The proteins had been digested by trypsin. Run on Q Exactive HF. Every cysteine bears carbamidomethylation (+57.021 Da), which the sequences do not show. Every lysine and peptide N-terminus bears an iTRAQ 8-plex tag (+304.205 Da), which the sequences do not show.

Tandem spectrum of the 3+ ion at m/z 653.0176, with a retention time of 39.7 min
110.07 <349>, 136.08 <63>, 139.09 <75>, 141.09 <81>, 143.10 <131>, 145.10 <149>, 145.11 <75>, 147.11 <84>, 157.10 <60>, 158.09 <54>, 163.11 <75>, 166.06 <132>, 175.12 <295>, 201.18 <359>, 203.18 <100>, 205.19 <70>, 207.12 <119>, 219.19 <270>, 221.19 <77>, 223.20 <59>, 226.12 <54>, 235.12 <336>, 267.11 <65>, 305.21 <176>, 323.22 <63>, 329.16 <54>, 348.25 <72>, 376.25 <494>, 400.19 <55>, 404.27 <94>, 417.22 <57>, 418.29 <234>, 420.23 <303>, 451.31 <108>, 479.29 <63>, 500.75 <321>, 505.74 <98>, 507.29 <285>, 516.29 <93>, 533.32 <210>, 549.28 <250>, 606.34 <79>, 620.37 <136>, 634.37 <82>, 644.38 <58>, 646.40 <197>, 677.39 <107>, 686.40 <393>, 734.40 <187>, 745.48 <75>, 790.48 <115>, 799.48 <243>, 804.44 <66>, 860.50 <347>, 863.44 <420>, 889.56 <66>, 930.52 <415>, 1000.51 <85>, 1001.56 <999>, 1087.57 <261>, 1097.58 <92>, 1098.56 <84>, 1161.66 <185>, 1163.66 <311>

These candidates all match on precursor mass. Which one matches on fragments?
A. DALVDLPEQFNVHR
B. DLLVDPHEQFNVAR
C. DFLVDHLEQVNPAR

Answer: B
How many b and y ions does each candidate match? 2 for A, 12 for B and 2 for C.

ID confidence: confident, 99%
Fragment ions: 863.44 y7, 110.07 imm(H), 860.50 b5, 500.75 y8 2+, 420.23 b1, 175.12 y1, 549.28 y9 2+, 533.32 b2, 646.40 b3, 734.40 y6, 1000.51 y8, 606.34 y5, 745.48 b4, 158.09 y1-NH3